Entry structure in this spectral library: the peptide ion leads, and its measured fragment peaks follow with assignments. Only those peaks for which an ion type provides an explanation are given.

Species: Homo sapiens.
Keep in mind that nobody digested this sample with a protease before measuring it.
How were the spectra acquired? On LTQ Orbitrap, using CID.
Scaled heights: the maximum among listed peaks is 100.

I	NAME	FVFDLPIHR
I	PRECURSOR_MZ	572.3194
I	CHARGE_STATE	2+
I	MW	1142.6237
      m/e  Int. (%) annotation
  219.149        24        a2
  247.144        19        b2
  312.177         5        y2
  318.203        10      y5^2
  362.171         4 VFD internal
  376.186         5 FDL internal
  449.250        74      y7^2
  475.253         9 VFDL internal
  498.784        11      y8^2
  509.239        21        b4
  522.315       100        y4
  563.315        12   p-H2O^2
  594.333         9        a5
  604.313         4    b5-H2O
  622.321        16        b5
  635.398        43        y5
  750.425        37        y6
  897.494        87        y7
  969.517        10        b8
P(correct): 0.99

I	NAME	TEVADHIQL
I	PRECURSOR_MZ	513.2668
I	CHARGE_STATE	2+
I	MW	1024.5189
      m/e  Int. (%) annotation
  203.103        15        a2
  231.097        43        b2
  242.150         8    y2-H2O
  243.134         5    y2-NH3
  260.160         7        y2
  330.166        16        b3
  401.203         4        b4
  438.714        28  b8-H2O^2
  447.719        72      b8^2
  504.260        18   p-H2O^2
  504.756        21   p-NH3^2
  625.331        10        y5
  653.290         5        b6
  679.342         3    y6-NH3
  696.368        40        y6
  748.367         3    b7-H2O
  766.373        29        b7
  778.411         5    y7-NH3
  795.436       100        y7
  894.432        33        b8
P(correct): 0.99